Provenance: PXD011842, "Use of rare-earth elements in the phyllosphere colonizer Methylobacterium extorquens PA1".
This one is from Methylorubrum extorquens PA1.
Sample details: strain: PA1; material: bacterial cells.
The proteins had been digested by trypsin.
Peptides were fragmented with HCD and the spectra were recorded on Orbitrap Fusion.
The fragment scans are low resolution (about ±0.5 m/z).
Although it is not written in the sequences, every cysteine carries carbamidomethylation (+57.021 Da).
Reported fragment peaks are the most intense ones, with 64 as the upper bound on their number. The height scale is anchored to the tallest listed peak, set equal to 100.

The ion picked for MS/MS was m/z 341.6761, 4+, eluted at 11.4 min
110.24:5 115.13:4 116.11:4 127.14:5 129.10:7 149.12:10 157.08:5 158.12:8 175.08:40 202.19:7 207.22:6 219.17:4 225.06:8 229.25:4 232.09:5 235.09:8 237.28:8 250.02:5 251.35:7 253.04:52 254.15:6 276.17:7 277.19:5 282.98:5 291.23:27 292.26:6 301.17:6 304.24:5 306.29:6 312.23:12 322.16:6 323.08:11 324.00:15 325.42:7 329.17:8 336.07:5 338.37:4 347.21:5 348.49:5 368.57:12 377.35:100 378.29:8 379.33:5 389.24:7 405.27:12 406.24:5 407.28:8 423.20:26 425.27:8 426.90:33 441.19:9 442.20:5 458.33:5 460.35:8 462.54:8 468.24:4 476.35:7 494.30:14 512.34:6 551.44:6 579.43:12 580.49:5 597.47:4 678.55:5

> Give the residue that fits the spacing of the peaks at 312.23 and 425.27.
For a gap of 113.04, the match is leucine or isoleucine (L/I), with residue mass 113.08.

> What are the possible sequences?
#1 DHSTAVGDRLHR (confidence 99%)

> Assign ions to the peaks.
{"175.08": "y1+ +R", "312.23": "y2+ +H", "425.27": "y3+ +L", "291.23": "y4++ +R", "377.35": "y6++ +GD", "426.90": "y7++ +V", "253.04": "b2+ +DH", "441.19": "b4+ +ST", "158.12": "y1-NH3+", "407.28": "y3-H2O+", "235.09": "b2-H2O+", "322.16": "b3-H2O+", "323.08": "b3-NH3+", "423.20": "b4-H2O+", "494.30": "b5-H2O+", "225.06": "a2+"}

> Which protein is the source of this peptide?
Alpha/beta hydrolase (KEC54_01795, A0AAX3WFW1), residues 236 to 247 (other genes whose proteins hold it: 2).

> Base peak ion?
The ion y6++ gives the peak at m/z 377.35; it corresponds to the last 6 residues (GDRLHR), charge 2+.

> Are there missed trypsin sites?
Missed after R9; count 1.